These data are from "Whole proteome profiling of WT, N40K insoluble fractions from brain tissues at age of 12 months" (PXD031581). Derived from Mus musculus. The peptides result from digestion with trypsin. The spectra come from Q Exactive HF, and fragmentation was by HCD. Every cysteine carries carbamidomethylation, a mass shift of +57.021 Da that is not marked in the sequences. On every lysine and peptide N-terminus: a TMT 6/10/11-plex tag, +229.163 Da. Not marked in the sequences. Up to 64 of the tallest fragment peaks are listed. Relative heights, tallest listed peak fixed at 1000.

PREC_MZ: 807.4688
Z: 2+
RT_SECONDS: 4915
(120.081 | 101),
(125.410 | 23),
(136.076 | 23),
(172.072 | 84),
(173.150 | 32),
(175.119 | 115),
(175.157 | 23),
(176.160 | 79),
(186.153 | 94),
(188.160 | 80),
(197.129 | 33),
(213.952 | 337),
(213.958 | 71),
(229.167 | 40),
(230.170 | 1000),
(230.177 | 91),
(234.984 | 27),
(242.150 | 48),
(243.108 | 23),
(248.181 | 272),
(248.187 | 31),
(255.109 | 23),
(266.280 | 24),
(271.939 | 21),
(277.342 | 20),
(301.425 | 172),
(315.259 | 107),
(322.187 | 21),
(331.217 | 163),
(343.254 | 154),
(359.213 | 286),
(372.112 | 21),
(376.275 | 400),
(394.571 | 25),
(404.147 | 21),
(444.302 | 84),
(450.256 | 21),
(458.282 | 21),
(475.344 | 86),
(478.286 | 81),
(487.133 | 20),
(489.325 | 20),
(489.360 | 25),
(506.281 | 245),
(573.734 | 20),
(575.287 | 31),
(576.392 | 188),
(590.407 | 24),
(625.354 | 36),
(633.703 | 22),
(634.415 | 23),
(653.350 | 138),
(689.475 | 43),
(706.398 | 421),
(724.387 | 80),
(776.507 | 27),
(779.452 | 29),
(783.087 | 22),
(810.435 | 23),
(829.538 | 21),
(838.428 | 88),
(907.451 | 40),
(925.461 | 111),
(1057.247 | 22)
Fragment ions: y1 = 376.275, y2 = 475.344, y3 = 576.392, y4 = 689.475, y5 = 776.507, b1 = 359.213, b2 = 506.281, b3 = 653.350, b4 = 724.387, b5 = 838.428, b6 = 925.461, b6-18 = 907.451, a1 = 331.217, a2 = 478.286, a3 = 625.354, a5 = 810.435, immonium F = 120.081, cleaved tag = 230.170
Likeliest peptide: EFFANSITVK
Confidence: 99%
Close rivals: none
PTMs: only the fixed ones | Formula: C70[13C]8H122N14[15N]2O20 | Precursor error: +0.0 ppm | Matched intensity: 51% | Cleavages seen: 9 of 9 | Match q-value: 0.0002 | Organism: Mus musculus | Observed mass: 1612.923 Da | Stretches of unproven order: none